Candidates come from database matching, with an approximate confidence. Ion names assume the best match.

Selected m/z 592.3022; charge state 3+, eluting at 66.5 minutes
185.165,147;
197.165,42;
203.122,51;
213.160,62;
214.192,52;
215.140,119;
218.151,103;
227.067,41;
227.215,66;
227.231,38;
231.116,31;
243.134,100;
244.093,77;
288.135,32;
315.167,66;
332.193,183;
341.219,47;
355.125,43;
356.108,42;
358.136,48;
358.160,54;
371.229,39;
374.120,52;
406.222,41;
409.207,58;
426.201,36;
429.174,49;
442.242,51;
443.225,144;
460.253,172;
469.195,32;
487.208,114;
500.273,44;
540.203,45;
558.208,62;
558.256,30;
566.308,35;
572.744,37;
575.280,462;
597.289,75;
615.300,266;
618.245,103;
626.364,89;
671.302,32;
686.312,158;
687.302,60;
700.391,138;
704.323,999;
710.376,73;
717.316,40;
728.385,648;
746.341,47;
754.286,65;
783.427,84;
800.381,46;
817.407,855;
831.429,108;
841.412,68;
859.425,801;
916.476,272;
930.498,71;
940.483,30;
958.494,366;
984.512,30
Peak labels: 185.165 internal-VI-CO; 203.122 internal-MV-CO; 213.160 internal-VI; 214.192 a(2); 215.140 internal-IE-CO; 218.151 y(2); 231.116 internal-MV; 243.134 internal-IE; 244.093 internal-DQ; 315.167 y(3)-NH3; 332.193 y(3); 356.108 internal-EED-H2O; 358.136 internal-DQN; 358.160 internal-EDL; 371.229 b(3); 374.120 internal-EED; 409.207 y(7) 2+; 429.174 internal-DQNA; 442.242 y(4)-H2O; 443.225 y(4)-NH3; 460.253 y(4); 487.208 internal-IEED; 500.273 b(4); 558.256 y(5)-NH3; 575.280 y(5); 597.289 b(5)-H2O; 615.300 b(5); 686.312 y(6)-H2O; 687.302 y(6)-NH3; 700.391 a(6); 704.323 y(6); 710.376 b(6)-H2O; 728.385 b(6); 800.381 y(7)-NH3; 817.407 y(7); 831.429 a(7); 841.412 b(7)-H2O; 859.425 b(7); 916.476 y(8); 930.498 a(8); 940.483 b(8)-H2O; 958.494 b(8)
Rank 1: KIEEDLMVIEDQNAK
Chance of being right: 99%
Alternatives: none
Formula: C75H127N19O28S
Calculated monoisotopic mass: 1773.8819 Da
Mass error: +1.6 ppm
Cleavages seen: 11 of 14
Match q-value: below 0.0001
Protein: Myosin-9a isoform X1 (myh9a, A0A8M2BD16)
Taxon: Danio rerio
Measured neutral mass: 1773.885 Da
Order not fixed by the main ion series: K1-E3, A14-K15

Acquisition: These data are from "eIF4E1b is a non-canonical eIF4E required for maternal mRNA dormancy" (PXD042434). The sample was sourced from Danio rerio. Anti-GFP agarose immunoprecipitation from oocyte or embryo lysates, on-bead tryptic digestion; nanoLC (PepMap C18, 120 min gradient) on Orbitrap Exploris 480 or Orbitrap Eclipse with FAIMS, data-dependent acquisition. The peptides result from digestion with trypsin. Fragmentation = HCD.